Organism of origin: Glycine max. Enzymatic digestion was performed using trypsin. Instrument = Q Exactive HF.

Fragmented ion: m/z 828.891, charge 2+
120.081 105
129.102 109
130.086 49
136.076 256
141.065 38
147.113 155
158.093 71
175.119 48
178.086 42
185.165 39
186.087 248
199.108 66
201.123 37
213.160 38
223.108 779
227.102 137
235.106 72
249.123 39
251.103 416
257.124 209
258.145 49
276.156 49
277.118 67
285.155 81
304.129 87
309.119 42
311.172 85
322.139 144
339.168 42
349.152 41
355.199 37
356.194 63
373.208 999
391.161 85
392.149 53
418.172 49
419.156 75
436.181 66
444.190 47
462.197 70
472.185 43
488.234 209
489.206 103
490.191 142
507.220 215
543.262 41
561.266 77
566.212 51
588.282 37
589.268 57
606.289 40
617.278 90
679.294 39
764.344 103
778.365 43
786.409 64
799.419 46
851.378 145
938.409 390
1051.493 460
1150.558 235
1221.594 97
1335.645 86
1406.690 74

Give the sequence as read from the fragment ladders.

The neutral mass calculated from the precursor m/z 828.891 and charge 2+ is 1655.767 Da.

Take water plus a proton (19.018) as the start and read the y series from the C-terminus:
y1 147.113: +128.095 = K
y2 276.156: +129.043 = E
y3 373.208: +97.052 = P
y4 488.234: +115.026 = D
y5 617.278: +129.044 = E
y6 764.344: +147.066 = F
y7 851.378: +87.034 = S
y8 938.409: +87.031 = S
y9 1051.493: +113.084 = L/I
y10 1150.558: +99.065 = V
y11 1221.594: +71.036 = A
y12 1335.645: +114.051 = N
y13 1406.690: +71.045 = A
Beyond the last y ion, up to the whole peptide (MH+): 250.08 = a gap that fits S + Y (order open)

b ladder (N-terminus first), start = proton (1.007):
b2 251.103: +250.096 = a gap that fits S + Y (order open)
b3 322.139: +71.036 = A
b4 436.181: +114.042 = N
b5 507.220: +71.039 = A
b6 606.289: +99.069 = V

So far the sequence reads <gap 250.096>ANAVLSSFEDPEK, with masses in place of the unread parts. Each L may be isoleucine.

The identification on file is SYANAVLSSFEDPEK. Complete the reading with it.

250.096: SY, 250.095 by calculation
Peptide mass: 1655.768 Da (calculated).

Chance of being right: 99%
Assigned peaks: 120.08 -> imm. F; 129.10 -> y1-H2O; 130.09 -> y1-NH3; 136.08 -> imm. Y; 147.11 -> y1; 158.09 -> int(AN-CO); 185.17 -> int(VL-CO); 186.09 -> int(AN); 199.11 -> int(PE-CO); 201.12 -> int(LS); 213.16 -> int(VL); 223.11 -> a2; 227.10 -> int(PE); 235.11 -> int(YA); 249.12 -> int(FE-CO); 251.10 -> b2; 257.12 -> int(ANA); 258.15 -> y2-H2O; 276.16 -> y2; 277.12 -> int(FE); 285.16 -> int(NAV); 304.13 -> b3-H2O; 322.14 -> b3; 349.15 -> int(YAN); 355.20 -> y3-H2O; 356.19 -> int(ANAV); 373.21 -> y3; 418.17 -> b4-H2O; 419.16 -> b4-NH3; 436.18 -> b4; 488.23 -> y4; 489.21 -> b5-H2O; 490.19 -> b5-NH3; 507.22 -> b5; 588.28 -> b6-H2O; 589.27 -> b6-NH3; 606.29 -> b6; 617.28 -> y5; 764.34 -> y6; 851.38 -> y7; 938.41 -> y8; 1051.49 -> y9; 1150.56 -> y10; 1221.59 -> y11; 1335.65 -> y12; 1406.69 -> y13